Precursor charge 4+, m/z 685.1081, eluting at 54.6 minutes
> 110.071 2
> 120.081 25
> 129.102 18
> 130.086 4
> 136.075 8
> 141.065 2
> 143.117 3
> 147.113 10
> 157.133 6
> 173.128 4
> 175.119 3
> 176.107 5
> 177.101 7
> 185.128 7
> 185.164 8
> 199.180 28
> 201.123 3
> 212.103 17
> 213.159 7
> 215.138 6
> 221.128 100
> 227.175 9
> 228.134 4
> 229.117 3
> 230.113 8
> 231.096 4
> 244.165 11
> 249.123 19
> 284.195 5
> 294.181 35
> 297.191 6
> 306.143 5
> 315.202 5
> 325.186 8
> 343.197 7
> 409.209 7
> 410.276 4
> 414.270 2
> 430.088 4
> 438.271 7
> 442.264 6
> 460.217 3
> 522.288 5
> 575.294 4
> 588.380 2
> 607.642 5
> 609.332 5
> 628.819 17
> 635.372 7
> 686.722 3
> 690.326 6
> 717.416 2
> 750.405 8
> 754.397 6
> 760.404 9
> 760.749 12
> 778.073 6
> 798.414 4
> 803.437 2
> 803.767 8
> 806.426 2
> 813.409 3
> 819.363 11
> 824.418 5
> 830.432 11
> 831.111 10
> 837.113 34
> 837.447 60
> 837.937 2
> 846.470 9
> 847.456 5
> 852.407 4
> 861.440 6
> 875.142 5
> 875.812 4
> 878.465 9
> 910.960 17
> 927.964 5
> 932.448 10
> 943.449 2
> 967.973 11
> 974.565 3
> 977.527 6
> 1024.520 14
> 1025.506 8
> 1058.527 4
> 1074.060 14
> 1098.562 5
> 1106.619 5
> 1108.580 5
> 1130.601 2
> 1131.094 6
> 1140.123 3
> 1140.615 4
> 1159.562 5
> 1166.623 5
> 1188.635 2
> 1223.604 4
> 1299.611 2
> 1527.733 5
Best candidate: TFGTAIVINPEKDKDMVQDLLDFK [0.99]
Mods: none
Molecular formula: C123H197N29O39S
Calculated monoisotopic mass: 2736.4044 Da
Explained intensity: 47%
From protein: Cullin-4A (CUL4A, Q13619)
Observed mass: 2736.403 Da
Order taken from the database: T1-F2, T4-A5, E11-K14
Fragment annotation:
mz,ion
120.081,Imm-F
129.102,y1-H2O
130.086,y1-NH3
147.113,y1
212.103,GTA-H2O internal
221.128,a2
230.113,GTA internal
249.123,b2
284.195,AIV internal
294.181,y2
306.143,b3
325.186,INP internal
343.197,GTAI internal
409.209,y3
460.217,b5-H2O
522.288,y4
575.294,y14 3+
607.642,y15 3+
635.372,y5
750.405,y6
806.426,b15-H2O 2+
830.432,y22 3+
861.440,y7-NH3
878.465,y7
910.960,y15 2+
967.973,y16 2+
977.527,y8
1024.520,y17 2+
1074.060,y18 2+
1108.580,y9
1130.601,y19 2+
1131.094,y19 2+ iso1
1223.604,y10

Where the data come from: The sample analysed here came from Homo sapiens. Enzyme: trypsin. Fragmentation by HCD.